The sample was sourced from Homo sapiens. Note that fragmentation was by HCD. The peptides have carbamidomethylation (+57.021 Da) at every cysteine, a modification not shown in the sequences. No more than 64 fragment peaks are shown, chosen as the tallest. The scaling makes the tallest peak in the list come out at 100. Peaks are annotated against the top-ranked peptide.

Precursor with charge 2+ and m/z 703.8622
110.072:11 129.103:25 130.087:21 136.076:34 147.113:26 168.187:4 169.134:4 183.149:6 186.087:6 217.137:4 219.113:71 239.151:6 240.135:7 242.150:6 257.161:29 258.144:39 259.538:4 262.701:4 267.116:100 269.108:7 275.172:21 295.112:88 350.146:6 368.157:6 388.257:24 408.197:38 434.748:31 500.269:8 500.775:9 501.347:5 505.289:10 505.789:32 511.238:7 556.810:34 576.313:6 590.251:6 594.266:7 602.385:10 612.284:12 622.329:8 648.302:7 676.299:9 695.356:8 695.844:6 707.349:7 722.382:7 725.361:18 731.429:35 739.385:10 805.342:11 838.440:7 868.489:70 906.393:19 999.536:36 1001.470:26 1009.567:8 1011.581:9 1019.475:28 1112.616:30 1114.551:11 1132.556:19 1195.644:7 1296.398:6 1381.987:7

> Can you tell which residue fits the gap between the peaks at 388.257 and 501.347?
The difference is 113.090, which corresponds to leucine or isoleucine (L/I), residue mass 113.084.

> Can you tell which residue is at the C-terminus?
K = lysine.

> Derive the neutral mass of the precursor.
Applying (m/z − 1.00728) × 2 yields 1405.710 Da.

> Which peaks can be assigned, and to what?
m/z 147.113: y1 +K
m/z 275.172: y2 +Q
m/z 388.257: y3 +L
m/z 501.347: y4 +I
m/z 602.385: y5 +T
m/z 731.429: y6 +E
m/z 868.489: y7 +H
m/z 434.748: y7++
m/z 999.536: y8 +M
m/z 500.269: y8++
m/z 1112.616: y9 +L
m/z 556.810: y9++
m/z 622.329: y10++ +M
m/z 295.112: b2 +YM
m/z 408.197: b3 +L
m/z 676.299: b5 +MH
m/z 805.342: b6 +E
m/z 906.393: b7 +T
m/z 1019.475: b8 +I
m/z 1132.556: b9 +L
m/z 129.103: y1-H2O
m/z 130.087: y1-NH3
m/z 257.161: y2-H2O
m/z 258.144: y2-NH3
m/z 1001.470: b8-H2O
m/z 1114.551: b9-H2O
m/z 267.116: a2
m/z 648.302: a5
m/z 695.356: parent-NH3++
m/z 242.150: internal-LQ
m/z 269.108: internal-MH
m/z 350.146: internal-HET-H2O
m/z 368.157: internal-HET
m/z 511.238: internal-LMHE
m/z 110.072: H immonium
m/z 136.076: Y immonium
m/z 500.775: y8++ iso1

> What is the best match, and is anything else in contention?
YMLMHETILQK
Estimated confidence: 99%
Close rivals: nothing close

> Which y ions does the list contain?
y1, y2, y3, y4, y5, y6, y7, y8, y9 and y10.

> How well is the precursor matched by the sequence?
Theoretical m/z = 703.8622, thus error = 0.0 ppm.

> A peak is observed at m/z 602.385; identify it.
Peak at m/z 602.385, assigned y5: the last 5 residues (TILQK), charge 1+.